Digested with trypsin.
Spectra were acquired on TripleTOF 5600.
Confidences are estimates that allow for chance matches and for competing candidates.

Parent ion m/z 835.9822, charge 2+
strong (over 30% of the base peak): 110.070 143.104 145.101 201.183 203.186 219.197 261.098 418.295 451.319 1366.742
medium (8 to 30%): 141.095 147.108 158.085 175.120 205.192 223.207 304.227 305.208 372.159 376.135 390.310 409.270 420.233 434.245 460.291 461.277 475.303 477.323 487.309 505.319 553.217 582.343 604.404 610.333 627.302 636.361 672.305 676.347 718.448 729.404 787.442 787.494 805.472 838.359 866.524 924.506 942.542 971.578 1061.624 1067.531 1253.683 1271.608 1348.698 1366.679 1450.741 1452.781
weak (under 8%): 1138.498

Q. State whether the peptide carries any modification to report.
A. Yes. To be listed: an iTRAQ 8-plex tag on the N-terminus and an iTRAQ 8-plex tag on K9.

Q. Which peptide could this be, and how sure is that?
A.
  (itraq8)-LSVNSHFMK(itraq8) [0.99]

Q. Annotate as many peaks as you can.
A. 451.319: y1+, 1253.683: y8+, 418.295: b1+, 505.319: b2+, 604.404: b3+, 718.448: b4+, 805.472: b5+, 942.542: b6+, 487.309: b2-H2O+, 924.506: b6-H2O+, 390.310: a1+, 110.070: immonium H

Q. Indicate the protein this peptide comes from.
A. Acyl carrier protein (Ndufab1, A0ABK0LSE6), residues 98 to 106.

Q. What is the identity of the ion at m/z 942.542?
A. The signal at m/z 942.542 corresponds to b6+, namely the first 6 residues (LSVNSH), charge 1+.

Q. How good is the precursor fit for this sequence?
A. The mass error is +3.8 ppm, as the calculated m/z is 835.9790.